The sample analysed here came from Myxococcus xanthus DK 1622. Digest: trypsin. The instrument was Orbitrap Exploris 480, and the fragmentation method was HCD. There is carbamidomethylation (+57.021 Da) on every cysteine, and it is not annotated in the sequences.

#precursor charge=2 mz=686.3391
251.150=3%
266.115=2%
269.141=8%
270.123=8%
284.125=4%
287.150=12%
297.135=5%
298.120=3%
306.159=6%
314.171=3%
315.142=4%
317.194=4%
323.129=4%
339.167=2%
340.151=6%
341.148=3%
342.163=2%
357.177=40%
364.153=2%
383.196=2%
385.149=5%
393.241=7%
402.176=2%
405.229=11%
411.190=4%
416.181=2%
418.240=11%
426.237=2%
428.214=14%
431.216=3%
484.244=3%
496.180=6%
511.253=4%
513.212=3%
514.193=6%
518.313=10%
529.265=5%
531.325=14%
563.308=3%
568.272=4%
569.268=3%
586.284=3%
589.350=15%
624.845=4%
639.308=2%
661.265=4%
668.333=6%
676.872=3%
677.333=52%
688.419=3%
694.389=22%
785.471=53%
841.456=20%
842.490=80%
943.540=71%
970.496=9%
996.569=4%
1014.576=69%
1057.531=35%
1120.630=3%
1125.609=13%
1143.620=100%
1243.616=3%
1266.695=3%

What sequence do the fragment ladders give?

For precursor m/z 686.3391 and charge 2+: neutral mass 1370.664 Da.

y series, C-terminal residue first, counted from water plus a proton (19.018):
y? 317.194: +298.176 = a stretch that the mass alone does not identify
y? 418.240: +101.046 = T
y? 531.325: +113.085 = L/I
y? 694.389: +163.064 = Y
y? 841.456: +147.067 = F
y? 970.496: +129.040 = E
y? 1057.531: +87.035 = S
y? 1243.616: +186.085 = W
Beyond the last y ion, up to the whole peptide (MH+): 128.05 = Q

Starting from a proton (1.007), the b series reads from the N-terminus:
b2 315.142: +314.135 = a gap, perhaps Q + W
b3 402.176: +87.034 = S

So far the sequence reads QWSEFYLT<298.176>, with masses in place of the unread parts. Leu and Ile weigh the same, so both are written L.

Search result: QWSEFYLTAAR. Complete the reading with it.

- AAR: calculated 298.175, observed 298.176
Peptide mass: 1370.662 Da (calculated).

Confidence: 99%
Fragment matches: 677.333 (precursor-18^2+) | 1057.531 (y9) | 694.389 (y6) | 841.456 (y7) | 531.325 (y5) | 287.150 (a2) | 418.240 (y4) | 970.496 (y8) | 514.193 (b4-17) | 297.135 (b2-18) | 385.149 (b3-17) | 529.265 (y9^2+) | 317.194 (y3) | 315.142 (b2) | 661.265 (b5-17) | 1243.616 (y10) | 298.120 (b2-17) | 513.212 (b4-18) | 402.176 (b3)